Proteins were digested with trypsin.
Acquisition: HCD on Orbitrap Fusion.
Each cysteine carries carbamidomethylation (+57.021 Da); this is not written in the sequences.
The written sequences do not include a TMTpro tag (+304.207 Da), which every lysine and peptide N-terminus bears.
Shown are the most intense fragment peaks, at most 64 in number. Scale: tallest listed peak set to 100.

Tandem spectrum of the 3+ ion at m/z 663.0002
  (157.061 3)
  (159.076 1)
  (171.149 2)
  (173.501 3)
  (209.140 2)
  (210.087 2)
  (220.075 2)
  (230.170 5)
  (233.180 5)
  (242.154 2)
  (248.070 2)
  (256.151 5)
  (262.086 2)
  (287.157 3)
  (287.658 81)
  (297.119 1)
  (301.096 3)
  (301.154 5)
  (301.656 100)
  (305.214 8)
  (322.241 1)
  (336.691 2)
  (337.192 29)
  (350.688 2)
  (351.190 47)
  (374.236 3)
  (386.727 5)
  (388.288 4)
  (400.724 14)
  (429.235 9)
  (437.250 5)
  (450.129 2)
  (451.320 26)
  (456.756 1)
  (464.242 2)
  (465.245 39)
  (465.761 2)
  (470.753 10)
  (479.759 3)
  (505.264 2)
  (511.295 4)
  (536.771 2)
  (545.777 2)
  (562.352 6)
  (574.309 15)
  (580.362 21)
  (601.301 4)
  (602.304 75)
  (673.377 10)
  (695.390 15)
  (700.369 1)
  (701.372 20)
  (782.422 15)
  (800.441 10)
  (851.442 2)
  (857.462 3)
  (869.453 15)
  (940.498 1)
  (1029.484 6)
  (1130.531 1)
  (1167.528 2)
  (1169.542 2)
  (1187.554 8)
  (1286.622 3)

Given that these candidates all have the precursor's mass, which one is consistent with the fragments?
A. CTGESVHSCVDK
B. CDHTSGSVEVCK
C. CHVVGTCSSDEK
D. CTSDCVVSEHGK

Candidate C.

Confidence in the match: 99%
Identified fragments: int. GT 159.08, int. CS-CO 220.08, int. CS 248.07, int. TC 262.09, b2++ 301.66, tag ion 305.21, b3++ 351.19, b4++ 400.72, b5++ 429.24, a1 437.25, int. CSSD 450.13, y1 451.32, b1 465.25, b6-H2O++ 470.75, b6++ 479.76, y2-H2O 562.35, a2 574.31, y2 580.36, b2 602.30, a3 673.38, y3 695.39, b3 701.37, y4 782.42, b4 800.44, y5-H2O 851.44, b5 857.46, y5 869.45, b6-H2O 940.50, y6 1029.48, y7 1130.53, y8-H2O 1169.54, y8 1187.55, y9 1286.62